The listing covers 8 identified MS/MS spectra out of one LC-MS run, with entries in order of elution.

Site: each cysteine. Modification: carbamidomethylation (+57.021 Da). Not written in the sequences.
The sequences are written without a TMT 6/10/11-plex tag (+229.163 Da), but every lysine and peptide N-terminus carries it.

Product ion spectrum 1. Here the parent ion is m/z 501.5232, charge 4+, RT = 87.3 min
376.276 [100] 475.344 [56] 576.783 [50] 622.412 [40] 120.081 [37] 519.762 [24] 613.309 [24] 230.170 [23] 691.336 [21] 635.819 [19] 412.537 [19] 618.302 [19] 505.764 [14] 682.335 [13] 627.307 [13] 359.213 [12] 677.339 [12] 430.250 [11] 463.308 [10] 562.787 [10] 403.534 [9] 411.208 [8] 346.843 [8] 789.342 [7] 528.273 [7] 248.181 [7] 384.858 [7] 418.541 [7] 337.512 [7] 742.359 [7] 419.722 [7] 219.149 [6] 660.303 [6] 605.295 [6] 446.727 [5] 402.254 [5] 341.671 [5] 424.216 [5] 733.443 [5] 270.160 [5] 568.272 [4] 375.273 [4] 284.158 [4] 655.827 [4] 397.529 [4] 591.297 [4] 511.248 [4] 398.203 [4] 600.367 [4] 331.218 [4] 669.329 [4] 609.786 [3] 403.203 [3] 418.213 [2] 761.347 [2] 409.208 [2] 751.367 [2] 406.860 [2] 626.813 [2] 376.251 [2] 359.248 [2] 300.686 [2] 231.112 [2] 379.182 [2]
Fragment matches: y1 = 376.28; y2 = 475.34; y3 = 622.41; b1 = 359.21; b2 = 430.25; b3++ = 284.16; b4 = 682.34; b4++ = 341.67; b5++ = 419.72; b7++ = 519.76; b7+++ = 346.84; b8++ = 576.78; b8+++ = 384.86; b9++ = 627.31; b9+++ = 418.54; b10++ = 691.34; y1-NH3 = 359.25; y4-NH3 = 733.44; b5-NH3++ = 411.21; b6-NH3++ = 446.73; b7-NH3++ = 511.25; b8-NH3++ = 568.27; b9-H2O++ = 618.30; a1 = 331.22; a2 = 402.25; F immonium = 120.08; whole tag = 230.17
Best match: EAHDRAENTQFVK
P(correct): 0.99
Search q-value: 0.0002; Neutral mass: 2002.064 Da

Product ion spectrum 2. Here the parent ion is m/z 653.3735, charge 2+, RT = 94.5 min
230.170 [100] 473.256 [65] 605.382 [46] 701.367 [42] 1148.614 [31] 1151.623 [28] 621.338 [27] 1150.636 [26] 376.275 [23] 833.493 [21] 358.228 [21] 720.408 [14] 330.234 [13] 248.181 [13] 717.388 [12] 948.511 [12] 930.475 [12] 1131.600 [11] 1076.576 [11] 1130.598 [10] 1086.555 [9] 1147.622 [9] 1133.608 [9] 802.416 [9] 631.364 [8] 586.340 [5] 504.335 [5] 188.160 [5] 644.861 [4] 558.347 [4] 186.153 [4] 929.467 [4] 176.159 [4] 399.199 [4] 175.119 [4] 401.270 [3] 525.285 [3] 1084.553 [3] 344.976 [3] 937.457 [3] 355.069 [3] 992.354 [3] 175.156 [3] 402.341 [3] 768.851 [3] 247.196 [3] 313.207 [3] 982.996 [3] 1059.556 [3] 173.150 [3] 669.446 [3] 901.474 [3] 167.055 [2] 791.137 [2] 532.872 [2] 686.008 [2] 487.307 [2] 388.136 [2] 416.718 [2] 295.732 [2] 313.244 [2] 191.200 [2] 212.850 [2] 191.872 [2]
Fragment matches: y1 = 376.28; y2 = 504.34; y3 = 605.38; y4 = 720.41; y5 = 833.49; y6 = 948.51; b1 = 358.23; b2 = 473.26; b3 = 586.34; b4 = 701.37; b5 = 802.42; b6 = 930.48; y2-NH3 = 487.31; a1 = 330.23; a3 = 558.35; precursor-NH3++ = 644.86; whole tag = 230.17
Best match: QDIDTQK
P(correct): 0.99
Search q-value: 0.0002; Neutral mass: 1304.732 Da

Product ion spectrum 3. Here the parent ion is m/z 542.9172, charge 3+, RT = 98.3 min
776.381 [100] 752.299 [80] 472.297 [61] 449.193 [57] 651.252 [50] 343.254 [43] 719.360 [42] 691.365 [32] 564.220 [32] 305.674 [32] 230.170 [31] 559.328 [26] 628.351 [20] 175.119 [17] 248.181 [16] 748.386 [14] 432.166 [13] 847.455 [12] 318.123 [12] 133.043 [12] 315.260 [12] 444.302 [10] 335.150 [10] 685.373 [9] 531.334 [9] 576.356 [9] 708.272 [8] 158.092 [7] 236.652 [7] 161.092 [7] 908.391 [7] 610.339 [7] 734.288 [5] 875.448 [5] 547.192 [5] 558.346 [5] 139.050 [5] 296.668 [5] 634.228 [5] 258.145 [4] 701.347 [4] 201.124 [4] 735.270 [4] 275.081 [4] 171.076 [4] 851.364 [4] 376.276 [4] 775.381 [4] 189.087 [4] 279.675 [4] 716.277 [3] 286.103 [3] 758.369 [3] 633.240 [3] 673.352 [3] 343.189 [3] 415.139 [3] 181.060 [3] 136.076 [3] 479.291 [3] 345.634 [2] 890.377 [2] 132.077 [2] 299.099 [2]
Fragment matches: y1 = 175.12; y2 = 335.15; y3 = 449.19; y4 = 564.22; y5 = 651.25; y6 = 752.30; y7 = 851.36; y8 = 908.39; b1 = 343.25; b2 = 472.30; b3 = 559.33; b4 = 719.36; b5 = 776.38; b6 = 875.45; y1-NH3 = 158.09; y2-NH3 = 318.12; y3-NH3 = 432.17; y4-NH3 = 547.19; y5-H2O = 633.24; y5-NH3 = 634.23; y6-H2O = 734.29; y6-NH3 = 735.27; y8-H2O = 890.38; b4-H2O = 701.35; b5-H2O = 758.37; a1 = 315.26; a2 = 444.30; a3 = 531.33; a4 = 691.37; a5 = 748.39; a6 = 847.46; int TS-CO = 161.09; int TS-H2O = 171.08; int TS = 189.09; int VT = 201.12; int GVT = 258.15; int NC = 275.08; C(cam) immonium = 133.04; whole tag = 230.17
Best match: LESCGVTSDNCR
P(correct): 0.99
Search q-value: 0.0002; Neutral mass: 1625.730 Da

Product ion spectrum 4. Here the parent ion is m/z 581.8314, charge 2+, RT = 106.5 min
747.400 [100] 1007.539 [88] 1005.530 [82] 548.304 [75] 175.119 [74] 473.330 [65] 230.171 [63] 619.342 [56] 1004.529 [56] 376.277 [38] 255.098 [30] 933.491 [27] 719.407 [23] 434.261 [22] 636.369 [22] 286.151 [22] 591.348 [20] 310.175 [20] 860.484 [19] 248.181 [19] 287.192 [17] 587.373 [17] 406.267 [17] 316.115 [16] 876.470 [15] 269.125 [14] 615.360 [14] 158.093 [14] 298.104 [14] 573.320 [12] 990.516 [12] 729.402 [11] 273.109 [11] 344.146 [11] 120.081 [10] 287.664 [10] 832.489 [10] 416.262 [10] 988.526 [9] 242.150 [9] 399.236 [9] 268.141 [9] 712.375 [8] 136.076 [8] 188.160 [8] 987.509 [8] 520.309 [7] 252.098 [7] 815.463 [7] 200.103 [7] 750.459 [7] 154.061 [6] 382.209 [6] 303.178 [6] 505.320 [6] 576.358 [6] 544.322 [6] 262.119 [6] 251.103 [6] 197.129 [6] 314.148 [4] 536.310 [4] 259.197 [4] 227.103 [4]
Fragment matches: y1 = 175.12; y2 = 303.18; y3 = 416.26; y4 = 544.32; y5 = 615.36; y6 = 729.40; y7 = 876.47; b1 = 287.19; b2 = 434.26; b3 = 548.30; b4 = 619.34; b5 = 747.40; b6 = 860.48; y1-NH3 = 158.09; y2-NH3 = 286.15; y3-NH3 = 399.24; y6-NH3 = 712.38; a1 = 259.20; a2 = 406.27; a3 = 520.31; a4 = 591.35; a5 = 719.41; a6 = 832.49; precursor-NH3++ = 573.32; int AQ = 200.10; int QL = 242.15; int FN = 262.12; int NAQ = 314.15; F immonium = 120.08; whole tag = 230.17
Best match: GFNAQLQR
P(correct): 0.99
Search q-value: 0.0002; Neutral mass: 1161.648 Da

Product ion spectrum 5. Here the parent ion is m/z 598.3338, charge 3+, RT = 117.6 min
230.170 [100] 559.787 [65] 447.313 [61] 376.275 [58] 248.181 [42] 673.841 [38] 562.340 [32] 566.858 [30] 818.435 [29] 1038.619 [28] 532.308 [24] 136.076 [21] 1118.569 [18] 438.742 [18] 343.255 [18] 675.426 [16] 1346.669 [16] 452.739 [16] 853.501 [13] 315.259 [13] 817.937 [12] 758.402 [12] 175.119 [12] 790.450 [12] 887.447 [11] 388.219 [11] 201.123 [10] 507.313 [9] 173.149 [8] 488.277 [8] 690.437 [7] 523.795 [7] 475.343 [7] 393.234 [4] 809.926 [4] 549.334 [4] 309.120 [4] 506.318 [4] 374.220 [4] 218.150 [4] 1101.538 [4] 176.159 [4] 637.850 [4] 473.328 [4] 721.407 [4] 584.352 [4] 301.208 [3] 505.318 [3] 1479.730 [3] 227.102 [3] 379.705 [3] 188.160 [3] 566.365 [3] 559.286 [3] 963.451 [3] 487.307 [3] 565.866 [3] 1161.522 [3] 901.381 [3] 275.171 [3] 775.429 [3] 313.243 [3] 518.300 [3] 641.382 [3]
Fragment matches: y1 = 376.28; y2 = 447.31; y3 = 562.34; y4 = 675.43; y5 = 790.45; b1 = 393.23; b2 = 549.33; b2++ = 275.17; b4 = 775.43; b4++ = 388.22; b5++ = 452.74; b7 = 1118.57; b7++ = 559.79; b9 = 1346.67; b9++ = 673.84; b2-NH3 = 532.31; b4-NH3 = 758.40; b4-NH3++ = 379.71; b5-NH3 = 887.45; b7-NH3 = 1101.54; int PE = 227.10; Y immonium = 136.08; whole tag = 230.17
Best match: YRPEEVDIDAK
P(correct): 0.99
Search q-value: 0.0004; Neutral mass: 1791.980 Da

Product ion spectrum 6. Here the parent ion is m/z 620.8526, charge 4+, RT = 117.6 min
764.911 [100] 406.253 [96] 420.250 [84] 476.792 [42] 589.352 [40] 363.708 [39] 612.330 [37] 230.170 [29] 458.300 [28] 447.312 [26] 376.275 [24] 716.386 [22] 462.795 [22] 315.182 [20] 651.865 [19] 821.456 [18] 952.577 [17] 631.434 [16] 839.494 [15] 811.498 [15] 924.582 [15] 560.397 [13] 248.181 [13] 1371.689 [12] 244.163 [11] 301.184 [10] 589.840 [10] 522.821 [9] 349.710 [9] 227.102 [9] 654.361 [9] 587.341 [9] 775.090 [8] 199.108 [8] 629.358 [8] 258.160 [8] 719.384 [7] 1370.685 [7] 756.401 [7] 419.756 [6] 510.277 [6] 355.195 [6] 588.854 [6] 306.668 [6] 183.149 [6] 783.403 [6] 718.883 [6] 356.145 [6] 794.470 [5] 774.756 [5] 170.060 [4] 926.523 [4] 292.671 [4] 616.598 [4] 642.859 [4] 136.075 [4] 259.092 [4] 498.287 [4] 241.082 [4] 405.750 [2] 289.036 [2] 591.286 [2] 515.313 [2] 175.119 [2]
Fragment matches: y1 = 376.28; y2 = 447.31; y3 = 560.40; y4 = 631.43; y6++ = 458.30; y7++ = 522.82; y8++ = 587.34; y9++ = 651.87; y10++ = 716.39; y11++ = 764.91; y11+++ = 510.28; y12++ = 821.46; y14++ = 926.52; b2 = 515.31; b2++ = 258.16; b3 = 629.36; b3++ = 315.18; b4++ = 363.71; b5 = 839.49; b5++ = 420.25; b6 = 952.58; b6++ = 476.79; b8++ = 589.84; b9++ = 654.36; b10++ = 718.88; b11++ = 783.40; y9-H2O++ = 642.86; y11-NH3++ = 756.40; b2-NH3 = 498.29; b3-NH3 = 612.33; b3-NH3++ = 306.67; b4-NH3++ = 355.20; a5 = 811.50; a6 = 924.58; precursor-NH3++++ = 616.60; int PE-CO = 199.11; int PE = 227.10; int EE-H2O = 241.08; int EE = 259.09; int PEE = 356.15; whole tag = 230.17; b10++ 13C = 719.38
Best match: RENPLLPEEEEQRAIAK
P(correct): 0.99
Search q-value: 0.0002; Neutral mass: 2479.381 Da

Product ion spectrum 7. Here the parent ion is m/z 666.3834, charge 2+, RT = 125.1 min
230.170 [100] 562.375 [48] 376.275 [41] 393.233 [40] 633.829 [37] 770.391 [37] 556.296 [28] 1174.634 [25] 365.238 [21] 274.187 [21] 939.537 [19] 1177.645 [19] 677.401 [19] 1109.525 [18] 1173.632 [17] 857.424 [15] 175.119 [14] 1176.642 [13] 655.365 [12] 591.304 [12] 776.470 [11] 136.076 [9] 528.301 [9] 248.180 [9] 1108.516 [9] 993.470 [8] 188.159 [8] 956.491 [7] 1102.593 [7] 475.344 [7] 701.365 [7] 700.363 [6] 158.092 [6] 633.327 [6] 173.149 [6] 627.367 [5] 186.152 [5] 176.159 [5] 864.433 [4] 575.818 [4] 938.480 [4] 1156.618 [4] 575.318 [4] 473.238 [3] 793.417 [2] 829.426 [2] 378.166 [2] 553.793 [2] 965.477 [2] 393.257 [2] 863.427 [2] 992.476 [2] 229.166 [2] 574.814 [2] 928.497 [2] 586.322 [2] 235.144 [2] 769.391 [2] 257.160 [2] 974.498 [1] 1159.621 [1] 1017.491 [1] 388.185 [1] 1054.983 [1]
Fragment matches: y1 = 376.28; y2 = 475.34; y3 = 562.38; y4 = 677.40; y5 = 776.47; y6 = 939.54; b1 = 393.23; b2 = 556.30; b3 = 655.37; b4 = 770.39; b5 = 857.42; b6 = 956.49; b6-H2O = 938.48; a1 = 365.24; a2 = 528.30; a3 = 627.37; a5 = 829.43; a6 = 928.50; int YVD = 378.17; Y immonium = 136.08; whole tag = 230.17
Best match: YYVDSVK
P(correct): 0.99
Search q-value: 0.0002; Neutral mass: 1330.752 Da

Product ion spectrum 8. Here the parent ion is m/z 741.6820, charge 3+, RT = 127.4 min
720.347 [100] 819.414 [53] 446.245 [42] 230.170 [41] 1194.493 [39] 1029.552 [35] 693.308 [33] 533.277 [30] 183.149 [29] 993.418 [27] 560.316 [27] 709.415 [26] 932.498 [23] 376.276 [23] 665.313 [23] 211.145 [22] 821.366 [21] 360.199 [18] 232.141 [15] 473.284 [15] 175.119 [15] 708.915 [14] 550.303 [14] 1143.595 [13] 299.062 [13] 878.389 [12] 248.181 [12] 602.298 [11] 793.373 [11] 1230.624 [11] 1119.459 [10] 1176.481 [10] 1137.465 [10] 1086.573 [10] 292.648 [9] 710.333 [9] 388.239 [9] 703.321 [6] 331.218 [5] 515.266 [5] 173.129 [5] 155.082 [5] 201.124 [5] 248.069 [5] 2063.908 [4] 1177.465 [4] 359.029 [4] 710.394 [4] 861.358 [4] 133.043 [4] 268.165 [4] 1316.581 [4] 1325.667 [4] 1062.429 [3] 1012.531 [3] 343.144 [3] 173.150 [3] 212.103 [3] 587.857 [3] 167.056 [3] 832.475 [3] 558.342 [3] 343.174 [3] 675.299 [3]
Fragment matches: y1 = 175.12; y2 = 232.14; y3 = 360.20; y4 = 473.28; y5 = 560.32; y6 = 720.35; y7 = 819.41; y8 = 932.50; y9 = 1029.55; y10 = 1086.57; y11 = 1143.60; y12 = 1230.62; b1 = 331.22; b2 = 446.25; b3 = 533.28; b4 = 693.31; b5 = 821.37; b6 = 878.39; b7 = 993.42; b9 = 1137.47; b10 = 1194.49; y3-NH3 = 343.17; y6-NH3 = 703.32; y9-NH3 = 1012.53; b3-H2O = 515.27; b4-H2O = 675.30; b6-NH3 = 861.36; b8-H2O = 1062.43; b9-H2O = 1119.46; b10-H2O = 1176.48; b10-NH3 = 1177.47; a4 = 665.31; a5 = 793.37; int GP = 155.08; int SL-CO = 173.13; int PL-CO = 183.15; int SL = 201.12; int PL = 211.15; int GGP = 212.10; int SC = 248.07; int GPL = 268.17; C(cam) immonium = 133.04; whole tag = 230.17
Best match: TDSCQGDSGGPLVCSLQGR
P(correct): 0.99
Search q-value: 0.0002; Neutral mass: 2222.024 Da

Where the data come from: The sample derives from Homo sapiens. The sample: material: lung tissue; clinical group: never-smoker lung adenocarcinoma without EGFR or ALK alteration; extract: tryptic peptides, high-pH reversed-phase fraction, global proteome; fraction: 24. For digestion, trypsin was used. Run on Q Exactive, fragmented with HCD.